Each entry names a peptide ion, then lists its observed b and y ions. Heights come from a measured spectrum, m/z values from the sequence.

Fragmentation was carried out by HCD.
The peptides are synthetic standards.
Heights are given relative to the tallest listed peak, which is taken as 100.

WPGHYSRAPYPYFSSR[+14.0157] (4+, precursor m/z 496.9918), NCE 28
[189.135, 11] "y1"
[255.637, 6] "y4(2+)"
[276.167, 9] "y2"
[363.199, 54] "y3"
[385.695, 13] "y6(2+)"
[405.861, 6] "b10(3+)"
[438.212, 2] "b11(3+)"
[478.220, 8] "b4"
[510.267, 100] "y4"
[515.753, 9] "y8(2+)"
[526.757, 8] "b9(2+)"
[548.935, 10] "y13(3+)"
[567.943, 4] "y14(3+)"
[608.288, 100] "b10(2+)"
[629.322, 7] "y10(2+)"
[656.815, 8] "b11(2+)"
[672.838, 8] "y11(2+)"
[673.330, 36] "y5"
[738.346, 18] "b12(2+)"
[754.370, 14] "y12(2+)"
[770.383, 13] "y6"
[851.410, 3] "y14(2+)"
[1030.499, 3] "y8"

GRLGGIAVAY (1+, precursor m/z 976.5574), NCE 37
[182.081, 27] "y1"
[214.130, 100] "b2"
[253.118, 35] "y2"
[327.214, 16] "b3"
[441.257, 39] "b5"
[554.341, 27] "b6"
[625.378, 53] "b7"
[724.446, 45] "b8"
[795.484, 27] "b9"

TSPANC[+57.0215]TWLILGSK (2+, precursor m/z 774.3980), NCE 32
[147.113, 5] "y1"
[189.087, 8] "b2"
[234.145, 7] "y2"
[291.166, 29] "y3"
[357.177, 2] "b4"
[404.250, 34] "y4"
[471.220, 2] "b5"
[517.334, 17] "y5"
[539.292, 2] "y9(2+)"
[596.313, 2] "y10(2+)"
[630.419, 13] "y6"
[680.358, 100] "y12(2+)"
[723.874, 4] "y13(2+)"
[816.498, 15] "y7"
[917.545, 16] "y8"
[1077.576, 13] "y9"
[1191.619, 23] "y10"
[1262.656, 15] "y11"
[1359.709, 8] "y12"

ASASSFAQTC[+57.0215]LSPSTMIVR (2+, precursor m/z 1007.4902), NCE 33
[159.076, 3] "b2"
[175.119, 17] "y1"
[230.114, 3] "b3"
[274.187, 10] "y2"
[317.146, 3] "b4"
[387.271, 9] "y3"
[404.178, 3] "b5"
[518.312, 6] "y4"
[551.246, 8] "b6"
[619.360, 2] "y5"
[622.283, 6] "b7"
[706.392, 6] "y6"
[750.342, 3] "b8"
[803.444, 100] "y7"
[851.389, 2] "b9"
[890.476, 84] "y8"
[1003.560, 42] "y9"
[1163.591, 56] "y10"
[1264.639, 81] "y11"
[1392.697, 40] "y12"
[1463.734, 36] "y13"
[1610.803, 7] "y14"

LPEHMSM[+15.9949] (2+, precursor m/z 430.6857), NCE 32
[166.053, 35] "y1"
[211.144, 7] "b2"
[253.085, 27] "y2"
[374.144, 100] "y6(2+)"
[384.126, 16] "y3"
[477.246, 8] "b4"
[521.185, 32] "y4"
[650.227, 16] "y5"
[695.318, 3] "b6"
[747.280, 88] "y6"

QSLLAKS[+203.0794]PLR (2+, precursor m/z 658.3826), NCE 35
[175.119, 30] "y1"
[216.098, 46] "b2"
[329.182, 50] "b3"
[385.256, 39] "y3"
[675.367, 14] "y4"
[803.462, 45] "y5"
[874.499, 100] "y6"
[987.583, 75] "y7"
[1100.667, 28] "y8"